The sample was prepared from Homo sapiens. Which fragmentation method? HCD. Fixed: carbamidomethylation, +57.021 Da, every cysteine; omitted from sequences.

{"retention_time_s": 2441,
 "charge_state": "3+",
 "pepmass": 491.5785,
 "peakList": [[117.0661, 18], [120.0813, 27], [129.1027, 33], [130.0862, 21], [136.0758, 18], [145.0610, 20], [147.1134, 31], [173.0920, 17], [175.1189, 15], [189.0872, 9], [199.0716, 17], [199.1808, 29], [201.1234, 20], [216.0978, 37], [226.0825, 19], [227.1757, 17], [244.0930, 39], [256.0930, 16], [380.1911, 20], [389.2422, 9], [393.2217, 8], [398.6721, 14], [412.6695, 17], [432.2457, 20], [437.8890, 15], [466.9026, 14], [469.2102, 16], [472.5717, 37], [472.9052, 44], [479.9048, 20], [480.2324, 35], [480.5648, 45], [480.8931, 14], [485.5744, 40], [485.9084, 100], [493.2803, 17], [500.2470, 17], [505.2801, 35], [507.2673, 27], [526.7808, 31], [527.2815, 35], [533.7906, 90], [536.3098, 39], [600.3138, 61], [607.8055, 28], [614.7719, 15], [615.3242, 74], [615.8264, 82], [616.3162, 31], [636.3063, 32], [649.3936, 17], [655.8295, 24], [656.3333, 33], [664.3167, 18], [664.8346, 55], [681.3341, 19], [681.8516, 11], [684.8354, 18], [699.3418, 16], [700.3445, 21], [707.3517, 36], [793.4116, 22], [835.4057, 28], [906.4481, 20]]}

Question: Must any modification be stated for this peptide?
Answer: No, there is none to report.

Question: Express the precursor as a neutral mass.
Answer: That works out to 1471.714 Da: (m/z − 1.00728) × 3.

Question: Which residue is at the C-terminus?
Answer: K (lysine).

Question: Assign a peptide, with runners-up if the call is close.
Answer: GSEFHEHIFLEK 0.99

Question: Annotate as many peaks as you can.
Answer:
485.9084 precursor-NH3 3+
600.3138 y9 2+
664.8346 y10 2+
472.9052 y11 3+ M+1
485.5744 precursor-H2O 3+
536.3098 y4
472.5717 y11 3+
527.2815 y8 2+ M+1
656.3333 y10-H2O 2+ M+1
129.1027 y1-H2O
526.7808 y8 2+
147.1134 y1
120.0813 imm. F
655.8295 y10-H2O 2+
130.0862 y1-NH3
145.0610 b2
380.1911 internal EHI
117.0661 a2
412.6695 b7 2+
649.3936 y5
699.3418 y11-H2O 2+
256.0930 b3-H2O
469.2102 b8 2+
389.2422 y3